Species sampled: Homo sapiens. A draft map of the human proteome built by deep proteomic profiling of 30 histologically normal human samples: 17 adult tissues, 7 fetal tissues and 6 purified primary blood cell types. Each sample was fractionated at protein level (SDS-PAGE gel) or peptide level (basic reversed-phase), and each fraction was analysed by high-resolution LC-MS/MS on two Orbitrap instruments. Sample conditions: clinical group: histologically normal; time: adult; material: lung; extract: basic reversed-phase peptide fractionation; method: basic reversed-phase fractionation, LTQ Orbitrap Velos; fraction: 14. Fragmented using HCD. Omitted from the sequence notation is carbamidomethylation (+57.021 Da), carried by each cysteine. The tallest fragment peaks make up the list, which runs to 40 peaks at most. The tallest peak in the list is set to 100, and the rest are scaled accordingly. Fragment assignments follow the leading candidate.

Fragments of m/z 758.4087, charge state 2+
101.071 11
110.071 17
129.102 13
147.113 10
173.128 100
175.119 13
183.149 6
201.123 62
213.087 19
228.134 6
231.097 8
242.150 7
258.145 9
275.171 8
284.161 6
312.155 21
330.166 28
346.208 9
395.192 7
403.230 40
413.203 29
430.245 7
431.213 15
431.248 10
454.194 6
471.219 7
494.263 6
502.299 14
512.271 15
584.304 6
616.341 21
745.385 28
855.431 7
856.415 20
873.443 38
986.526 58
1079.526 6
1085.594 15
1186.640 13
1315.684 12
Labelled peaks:
101.071,immonium Q
129.102,y1-H2O
147.113,y1
173.128,a2
201.123,b2
213.087,internal-ET-H2O
228.134,internal-VGA
231.097,internal-ET
242.150,internal-IQ
258.145,y2-NH3
275.171,y2
312.155,b3-H2O
330.166,b3
346.208,y3
403.230,y4
413.203,b4-H2O
431.213,b4
471.219,internal-QENV
502.299,y5
512.271,b5-H2O
616.341,y6
745.385,y7
855.431,y8-H2O
856.415,y8-NH3
873.443,y8
986.526,y9
1085.594,y10
1186.640,y11
1315.684,y12
Candidates, best first:
1. TVETVIQENVGAQK: secure, 99%
PTMs: none; Explained intensity: 88%; Backbone bonds with an ion: 12 of 13; Protein: Band 4.1-like protein 2 (EPB41L2, O43491); Protein positions: 809-822; Measured neutral mass: 1514.803 Da